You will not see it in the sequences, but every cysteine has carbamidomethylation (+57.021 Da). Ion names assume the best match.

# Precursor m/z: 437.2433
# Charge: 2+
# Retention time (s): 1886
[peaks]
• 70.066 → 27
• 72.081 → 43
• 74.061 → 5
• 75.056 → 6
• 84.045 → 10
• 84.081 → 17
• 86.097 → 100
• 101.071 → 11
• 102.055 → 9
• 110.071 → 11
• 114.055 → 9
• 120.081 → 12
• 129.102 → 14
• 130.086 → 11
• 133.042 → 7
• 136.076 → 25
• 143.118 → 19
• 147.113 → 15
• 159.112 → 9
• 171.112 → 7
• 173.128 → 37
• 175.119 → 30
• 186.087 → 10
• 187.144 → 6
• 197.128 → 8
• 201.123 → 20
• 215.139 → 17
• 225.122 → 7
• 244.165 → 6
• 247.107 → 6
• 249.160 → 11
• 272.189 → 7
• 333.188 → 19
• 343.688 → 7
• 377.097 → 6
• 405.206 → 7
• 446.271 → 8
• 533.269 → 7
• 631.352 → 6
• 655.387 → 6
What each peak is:
175.119,y1 +R
446.271,y4 +SLA
186.087,b2 +QG
101.071,a1
84.045,E-18 immonium
86.097,L/I immonium
102.055,E immonium
ID: QGLESLAR, probability 60%; alternatively ELGQIGTR, probability 15%
The evidence is split between these peptides.

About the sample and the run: Species: Mus musculus. Retinal proteomes of inherited retinal degeneration mouse models were compared with age- and sex-matched wild-type mice to find shared disease pathways and possible drug targets in retinitis pigmentosa. This set holds the rd10 cohort reared in darkness to postnatal day 28, then moved to cyclic light and sampled at postnatal day 38, with 6 rd10 and 6 wild-type retinas analysed by data-dependent acquisition. Recorded for this sample: material: retina; genotype: Pde6b rd10 homozygous; health: retinitis pigmentosa model; time: postnatal day 38; setting: dark rearing to postnatal day 28, then cyclic light rearing for 9 days; sex: male. The proteins underwent trypsin digestion. Which instrument and fragmentation? Q Exactive and HCD.